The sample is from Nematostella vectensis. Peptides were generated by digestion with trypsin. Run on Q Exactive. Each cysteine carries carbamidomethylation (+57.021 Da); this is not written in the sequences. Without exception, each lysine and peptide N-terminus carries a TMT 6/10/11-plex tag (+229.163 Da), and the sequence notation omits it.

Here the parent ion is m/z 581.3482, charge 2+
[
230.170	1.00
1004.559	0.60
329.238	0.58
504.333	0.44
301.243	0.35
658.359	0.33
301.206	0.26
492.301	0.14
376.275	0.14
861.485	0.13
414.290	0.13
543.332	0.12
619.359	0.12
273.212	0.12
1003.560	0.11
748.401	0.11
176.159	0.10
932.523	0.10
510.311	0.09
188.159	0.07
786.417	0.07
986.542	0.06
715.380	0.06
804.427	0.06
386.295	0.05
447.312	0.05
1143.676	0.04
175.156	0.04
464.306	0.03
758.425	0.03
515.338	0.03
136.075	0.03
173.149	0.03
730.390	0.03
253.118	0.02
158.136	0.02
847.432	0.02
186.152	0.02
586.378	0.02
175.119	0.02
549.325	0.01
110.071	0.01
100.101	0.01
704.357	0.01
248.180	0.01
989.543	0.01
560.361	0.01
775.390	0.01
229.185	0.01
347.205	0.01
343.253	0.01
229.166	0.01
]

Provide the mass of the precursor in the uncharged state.
It comes to 1160.682 Da, via (m/z − 1.00728) × 2.

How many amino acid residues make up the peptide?
Peptide length = 7 residues.

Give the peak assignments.
230.17 = whole tag, 504.33 = y3, 658.36 = b4, 301.21 = b1, 376.28 = y1, 861.49 = y6, 414.29 = b2, 543.33 = b3, 619.36 = y4, 273.21 = a1, 748.40 = y5, 786.42 = b6, 715.38 = b5, 386.30 = a2, 447.31 = y2, 758.43 = a6, 515.34 = a3, 730.39 = y5-18

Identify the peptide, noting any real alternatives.
ALEDGAK (prob. 99%)